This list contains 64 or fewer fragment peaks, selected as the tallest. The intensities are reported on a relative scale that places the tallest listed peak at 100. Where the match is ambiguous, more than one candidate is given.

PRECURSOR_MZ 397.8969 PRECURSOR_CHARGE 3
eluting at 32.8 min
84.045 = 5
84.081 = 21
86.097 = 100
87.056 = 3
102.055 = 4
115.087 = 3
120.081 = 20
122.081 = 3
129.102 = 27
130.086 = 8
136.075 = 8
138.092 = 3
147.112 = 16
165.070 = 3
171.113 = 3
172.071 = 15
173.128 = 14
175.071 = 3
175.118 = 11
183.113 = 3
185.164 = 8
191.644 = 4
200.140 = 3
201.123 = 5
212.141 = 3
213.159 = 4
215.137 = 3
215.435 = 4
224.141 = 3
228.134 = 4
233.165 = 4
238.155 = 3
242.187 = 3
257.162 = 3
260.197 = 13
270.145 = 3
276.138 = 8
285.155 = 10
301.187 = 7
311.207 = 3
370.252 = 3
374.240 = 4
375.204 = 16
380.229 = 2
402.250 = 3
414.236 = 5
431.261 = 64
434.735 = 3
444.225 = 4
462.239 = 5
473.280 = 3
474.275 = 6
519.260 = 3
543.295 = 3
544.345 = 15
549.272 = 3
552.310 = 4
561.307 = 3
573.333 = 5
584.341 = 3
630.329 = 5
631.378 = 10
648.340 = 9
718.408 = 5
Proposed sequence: M[Oxidation]KVVSSIGNLK (prob. 99%)
Modified residues: oxidation on M1
Molecular formula: C51H94N14O16S
Matched intensity: 74%
Cleavages seen: 9 of 10
From protein: Ribosomal protein (rpl36, G9FI78)
Observed mass: 1190.669 Da
Stretches of unproven order: M1-K2
Annotated peaks:
  84.081 imm. K-NH3
  86.097 imm. L/I
  87.056 imm. N
  129.102 y1-H2O+
  130.086 y1-NH3+
  147.112 y1+
  171.113 int. IG
  172.071 int. GN
  173.128 int. SI-CO
  175.071 int. SS
  183.113 int. SI-H2O
  200.140 int. NL-CO
  201.123 int. SI
  212.141 b2-CH4SO+
  228.134 int. NL
  242.187 y2-H2O+
  260.197 y2+
  276.138 b2+
  285.155 int. IGN
  311.207 b3-CH4SO+
  374.240 y3+
  375.204 b3+
  414.236 y4-NH3+
  431.261 y4+
  474.275 b4+
  543.295 b5-H2O+
  544.345 y5+
  561.307 b5+
  584.341 b6-CH4SO+
  630.329 b6-H2O+
  631.378 y6+
  648.340 b6+
  718.408 y7+

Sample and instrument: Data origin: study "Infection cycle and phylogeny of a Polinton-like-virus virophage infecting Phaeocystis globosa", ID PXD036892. Conditions of this sample: method: Q Exactive HF. Proteins were cut into peptides with trypsin. Peptides were fragmented with HCD.